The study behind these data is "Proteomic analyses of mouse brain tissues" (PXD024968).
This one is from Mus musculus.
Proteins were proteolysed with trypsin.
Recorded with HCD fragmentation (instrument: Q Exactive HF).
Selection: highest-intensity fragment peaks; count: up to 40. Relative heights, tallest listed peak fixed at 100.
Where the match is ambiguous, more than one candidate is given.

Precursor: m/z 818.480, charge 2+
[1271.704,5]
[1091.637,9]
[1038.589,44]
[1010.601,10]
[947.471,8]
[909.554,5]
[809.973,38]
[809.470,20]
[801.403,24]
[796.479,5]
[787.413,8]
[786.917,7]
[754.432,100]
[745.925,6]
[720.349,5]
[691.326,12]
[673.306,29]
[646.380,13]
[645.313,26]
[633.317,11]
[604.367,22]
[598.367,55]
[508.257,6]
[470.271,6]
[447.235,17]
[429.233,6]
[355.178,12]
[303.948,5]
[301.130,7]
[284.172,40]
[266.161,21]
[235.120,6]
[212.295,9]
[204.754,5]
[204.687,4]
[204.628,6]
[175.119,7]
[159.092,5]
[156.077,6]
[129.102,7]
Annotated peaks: [(598.367, "y5"), (604.367, "y10(2+)"), (429.233, "b4"), (909.554, "b8"), (1038.589, "b9 +E"), (646.380, "b11(2+) +PR"), (129.102, "y1-H2O"), (1091.637, "y9-NH3"), (1010.601, "a9"), (809.470, "prec-H2O(2+)"), (809.973, "prec-NH3(2+)")]
Ranking: {"VSIEVPKREPRPTK": "highly likely"}
Monoisotopic mass: 1634.9468 Da | Bonds covered: 4 of 13 | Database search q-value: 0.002 | Species: Mus musculus | Observed mass: 1634.945 Da